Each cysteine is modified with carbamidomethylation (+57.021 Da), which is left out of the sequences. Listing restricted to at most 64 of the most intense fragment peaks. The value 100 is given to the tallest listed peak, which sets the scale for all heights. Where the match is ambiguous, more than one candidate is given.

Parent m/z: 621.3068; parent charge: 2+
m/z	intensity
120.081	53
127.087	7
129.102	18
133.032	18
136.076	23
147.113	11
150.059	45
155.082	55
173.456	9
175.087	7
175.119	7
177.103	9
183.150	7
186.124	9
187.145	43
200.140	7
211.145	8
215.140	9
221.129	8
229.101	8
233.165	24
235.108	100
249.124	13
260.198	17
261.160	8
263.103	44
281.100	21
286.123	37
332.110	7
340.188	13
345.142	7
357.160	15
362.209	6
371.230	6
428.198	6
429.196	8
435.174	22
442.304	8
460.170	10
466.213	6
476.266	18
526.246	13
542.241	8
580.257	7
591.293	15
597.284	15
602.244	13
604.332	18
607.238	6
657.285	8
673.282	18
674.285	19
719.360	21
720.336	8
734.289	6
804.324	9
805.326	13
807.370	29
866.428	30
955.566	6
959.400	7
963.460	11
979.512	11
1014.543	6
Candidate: DFLFDSQELK [very strong]
Mods: none
Molecular formula: C57H84N12O19
Monoisotopic mass: 1240.5976 Da
Precursor mass error: +1.2 ppm
Explained intensity: 33%
Organism: Fusobacterium nucleatum
Precursor neutral mass: 1240.599 Da
Residues the ladder does not order: D1-F2, S6-E8
Fragment assignments:
120.081  immonium F
129.102  y1-H2O
147.113  y1
235.108  a2
260.198  y2
263.103  b2
345.142  int. SQE
371.230  y3-H2O
460.170  int. DSQE
604.332  y5
719.360  y6
866.428  y7
979.512  y8

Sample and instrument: Taxonomy: Fusobacterium nucleatum subsp. nucleatum ATCC 23726. Proteolysis: trypsin. Note that the data were acquired on Orbitrap Fusion with HCD fragmentation.